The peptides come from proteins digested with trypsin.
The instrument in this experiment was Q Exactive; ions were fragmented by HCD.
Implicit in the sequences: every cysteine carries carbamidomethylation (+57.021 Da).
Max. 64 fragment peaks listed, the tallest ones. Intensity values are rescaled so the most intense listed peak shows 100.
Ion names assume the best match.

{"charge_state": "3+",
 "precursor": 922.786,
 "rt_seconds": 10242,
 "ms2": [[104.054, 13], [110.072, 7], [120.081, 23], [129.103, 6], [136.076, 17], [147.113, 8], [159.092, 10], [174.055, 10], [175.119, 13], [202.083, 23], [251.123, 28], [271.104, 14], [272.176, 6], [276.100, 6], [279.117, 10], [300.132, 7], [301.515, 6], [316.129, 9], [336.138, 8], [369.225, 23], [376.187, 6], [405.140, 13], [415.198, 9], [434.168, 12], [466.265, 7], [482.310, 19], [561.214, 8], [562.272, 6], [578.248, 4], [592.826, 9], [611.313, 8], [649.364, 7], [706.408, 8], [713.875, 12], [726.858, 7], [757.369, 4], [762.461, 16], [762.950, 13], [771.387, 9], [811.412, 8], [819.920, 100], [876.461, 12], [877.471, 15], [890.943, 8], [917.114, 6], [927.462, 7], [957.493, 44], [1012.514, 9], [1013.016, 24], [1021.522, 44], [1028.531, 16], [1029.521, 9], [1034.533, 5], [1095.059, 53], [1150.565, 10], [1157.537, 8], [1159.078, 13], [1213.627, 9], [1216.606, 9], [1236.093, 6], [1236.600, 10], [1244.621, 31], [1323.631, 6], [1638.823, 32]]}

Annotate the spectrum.
ion	m/z
y1	175.119
y9	1028.531
y10++	592.826
y11++	649.364
y13++	762.461
y15++	877.471
y16++	957.493
y17++	1021.522
y18++	1095.059
y19++	1159.078
y21++	1244.621
b2	279.117
b3	336.138
b5	578.248
y17-H2O++	1012.514
y17-NH3++	1013.016
y19-NH3++	1150.565
y21-NH3++	1236.093
b5-NH3	561.214
a2	251.123
precursor-NH3+++	917.114
GNQ internal	300.132
imm M	104.054
imm F	120.081
y21-NH3++ isotope	1236.600

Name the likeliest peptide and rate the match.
{"MFGNQFQCDDLIIRPLESQGIER": "99%"}

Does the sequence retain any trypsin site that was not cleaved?
There are none.

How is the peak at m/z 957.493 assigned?
That peak, m/z 957.493, is y16++: the last 16 residues (CDDLIIRPLESQGIER), charge 2+.